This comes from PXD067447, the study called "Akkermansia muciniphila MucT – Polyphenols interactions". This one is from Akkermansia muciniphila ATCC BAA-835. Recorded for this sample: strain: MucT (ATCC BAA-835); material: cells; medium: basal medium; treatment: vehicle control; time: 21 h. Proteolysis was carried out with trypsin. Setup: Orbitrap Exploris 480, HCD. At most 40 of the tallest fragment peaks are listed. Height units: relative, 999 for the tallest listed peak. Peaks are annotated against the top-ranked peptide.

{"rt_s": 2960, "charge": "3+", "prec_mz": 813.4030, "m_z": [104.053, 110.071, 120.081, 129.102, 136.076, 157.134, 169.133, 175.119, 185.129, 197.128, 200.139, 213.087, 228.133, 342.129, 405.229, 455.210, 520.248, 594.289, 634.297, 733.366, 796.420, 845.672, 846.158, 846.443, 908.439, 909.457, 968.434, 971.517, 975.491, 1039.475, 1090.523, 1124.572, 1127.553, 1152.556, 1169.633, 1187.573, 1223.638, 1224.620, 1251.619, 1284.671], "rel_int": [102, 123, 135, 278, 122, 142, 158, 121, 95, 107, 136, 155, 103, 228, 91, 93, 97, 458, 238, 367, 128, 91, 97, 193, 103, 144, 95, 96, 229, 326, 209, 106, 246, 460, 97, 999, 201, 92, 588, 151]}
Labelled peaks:
1187.573 → y10
1251.619 → b11
1152.556 → b10
594.289 → y10 2+
733.366 → y6
1039.475 → b9
634.297 → y5
975.491 → y8
342.129 → internal PDE
1090.523 → y9
846.443 → y7
169.133 → internal VP-CO
213.087 → internal PD
157.134 → a2
136.076 → Y immonium
175.119 → y1
197.128 → internal VP
908.439 → b8
104.053 → M immonium
520.248 → y4
185.129 → b2
455.210 → internal PDEI
405.229 → y3
First choice: ALSYMDRAMLVPDEIVNDMVR (99%)
Elemental formula: C104H172N28O33S3 | Mass error: +2.8 ppm | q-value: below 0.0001 | From protein: Adenylate kinase (adk, B2UQN1) | Protein's organism: Akkermansia muciniphila | Measured neutral mass: 2437.187 Da | Order not fixed by the main ion series: A1-L2, S3-A8, M19-V20